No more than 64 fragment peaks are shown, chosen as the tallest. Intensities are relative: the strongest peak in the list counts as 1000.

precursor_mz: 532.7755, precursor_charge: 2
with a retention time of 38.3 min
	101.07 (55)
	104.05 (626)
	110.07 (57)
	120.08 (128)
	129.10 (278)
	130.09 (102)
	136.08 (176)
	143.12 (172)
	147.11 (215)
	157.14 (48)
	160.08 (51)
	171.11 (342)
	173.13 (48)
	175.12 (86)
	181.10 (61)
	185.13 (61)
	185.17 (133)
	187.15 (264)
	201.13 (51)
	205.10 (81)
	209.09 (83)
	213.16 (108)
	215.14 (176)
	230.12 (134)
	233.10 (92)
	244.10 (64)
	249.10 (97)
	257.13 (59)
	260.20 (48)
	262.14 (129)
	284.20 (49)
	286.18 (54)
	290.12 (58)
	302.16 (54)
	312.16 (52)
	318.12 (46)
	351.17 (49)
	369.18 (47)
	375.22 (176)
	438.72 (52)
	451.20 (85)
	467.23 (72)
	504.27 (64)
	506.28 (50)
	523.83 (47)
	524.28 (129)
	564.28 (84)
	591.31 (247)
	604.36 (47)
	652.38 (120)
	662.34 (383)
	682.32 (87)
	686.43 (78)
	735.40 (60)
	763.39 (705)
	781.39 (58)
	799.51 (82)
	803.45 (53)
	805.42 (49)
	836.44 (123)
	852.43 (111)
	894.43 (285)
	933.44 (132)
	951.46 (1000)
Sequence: IGMTASELDK
Probability correct: 0.99
PTMs: none
Monoisotopic mass: 1063.5220 Da
Precursor error: +13.6 ppm
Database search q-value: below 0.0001
What each peak is:
104.05  imm. M
129.10  y1-H2O
130.09  y1-NH3
143.12  a2
147.11  y1
171.11  b2
205.10  int MT-CO
233.10  int MT
262.14  y2
290.12  int GMT
302.16  b3
438.72  y8-H2O^2+
467.23  y9-H2O^2+
504.27  y4
591.31  y5
662.34  y6
763.39  y7
894.43  y8
933.44  y9-H2O
951.46  y9

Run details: Experimental condition: material: bacterial cells; medium: meat simulation medium; time: exponential growth phase. Digestion protease: trypsin. Measured on Q Exactive HF-X (HCD).